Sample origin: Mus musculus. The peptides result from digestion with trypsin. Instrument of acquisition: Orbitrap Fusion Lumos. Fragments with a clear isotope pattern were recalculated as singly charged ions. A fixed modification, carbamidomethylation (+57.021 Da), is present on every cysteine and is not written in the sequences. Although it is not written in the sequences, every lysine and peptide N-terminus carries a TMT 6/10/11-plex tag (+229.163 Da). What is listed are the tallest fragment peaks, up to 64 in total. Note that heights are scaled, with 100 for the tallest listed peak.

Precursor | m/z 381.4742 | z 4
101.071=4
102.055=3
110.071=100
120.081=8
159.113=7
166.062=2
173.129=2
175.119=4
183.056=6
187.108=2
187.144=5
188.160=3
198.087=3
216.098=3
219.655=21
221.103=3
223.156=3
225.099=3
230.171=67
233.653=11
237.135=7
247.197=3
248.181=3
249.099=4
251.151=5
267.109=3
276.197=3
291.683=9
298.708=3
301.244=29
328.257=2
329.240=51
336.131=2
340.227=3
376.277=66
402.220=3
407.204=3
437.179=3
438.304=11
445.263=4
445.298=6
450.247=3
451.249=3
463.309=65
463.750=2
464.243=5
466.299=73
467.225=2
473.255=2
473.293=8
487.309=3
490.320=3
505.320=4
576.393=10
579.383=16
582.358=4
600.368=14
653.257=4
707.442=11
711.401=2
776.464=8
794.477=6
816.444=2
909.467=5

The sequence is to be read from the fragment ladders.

The precursor at m/z 381.4742, charge 4+, has a neutral mass of 1521.868 Da.

y series, C-terminal residue first, counted from water plus a proton (19.018):
y1 376.277: +357.259 = K(+229.16)
y2 463.309: +87.032 = S
y3 600.368: +137.059 = H
y5 816.444: +216.076 = possibly D + T, or E + S (order not shown)
Last y ion to whole peptide (MH+): 706.43 = a gap, left open

b ions, from the N-terminus, starting at a proton (1.007):
b1 329.240: +328.233 = V with the terminal +229.16
b2 466.299: +137.059 = H
b3 579.383: +113.084 = L/I
b4 707.442: +128.059 = Q
b5 794.477: +87.035 = S

The complement of y 600.368 lies 129.04 from b 794.477: E

Assigned peptide VHLQSEHSK, theoretical mass 1521.867 Da. The steps do not tell L from I, so the letters chosen there are not shown by the ladders.

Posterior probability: 0.99
Peaks accounted for: Imm-H at 110.071, b2 at 466.299, cleaved tag at 230.171, y1 at 376.277, y2 at 463.309, b1 at 329.240, a1 at 301.244, b3 at 579.383, y3 at 600.368, b4 at 707.442, b2++ at 233.653, a2 at 438.304, y3-H2O++ at 291.683, b5-H2O at 776.464, b5 at 794.477, y2-H2O at 445.298, internal HL at 251.151, y6-NH3++ at 464.243, Imm-Q at 101.071, y3-H2O at 582.358, internal EH-H2O at 249.099, internal QS-H2O at 198.087, internal HS at 225.099, y2-H2O++ at 223.156, Imm-E at 102.055, internal QS at 216.098, internal EH at 267.109, y5 at 816.444, y6-H2O++ at 463.750, y4-H2O at 711.401